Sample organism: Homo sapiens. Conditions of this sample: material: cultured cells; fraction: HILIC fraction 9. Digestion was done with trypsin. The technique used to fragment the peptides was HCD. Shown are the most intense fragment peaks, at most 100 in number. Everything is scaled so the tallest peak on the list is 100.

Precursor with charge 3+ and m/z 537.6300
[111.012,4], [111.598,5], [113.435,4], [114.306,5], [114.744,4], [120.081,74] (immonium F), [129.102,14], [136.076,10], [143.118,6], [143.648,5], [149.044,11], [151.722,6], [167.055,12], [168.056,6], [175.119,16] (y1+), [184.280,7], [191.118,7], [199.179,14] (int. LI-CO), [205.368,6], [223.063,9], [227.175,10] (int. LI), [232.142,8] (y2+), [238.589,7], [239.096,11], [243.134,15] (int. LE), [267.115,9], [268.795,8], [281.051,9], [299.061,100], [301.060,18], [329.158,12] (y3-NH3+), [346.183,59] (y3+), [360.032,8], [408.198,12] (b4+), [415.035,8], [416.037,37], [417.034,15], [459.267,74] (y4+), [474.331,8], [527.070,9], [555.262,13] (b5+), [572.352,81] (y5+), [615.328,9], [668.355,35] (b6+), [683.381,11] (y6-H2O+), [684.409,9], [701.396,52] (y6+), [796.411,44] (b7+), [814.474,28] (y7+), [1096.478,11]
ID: NGVHFLQLELINGR at M+1 (90%)
Chemical formula: C72H116N22O20 | Calculated monoisotopic mass: 1608.8736 Da | Matched intensity: 58% | Residues whose order the peaks leave open: N1-H4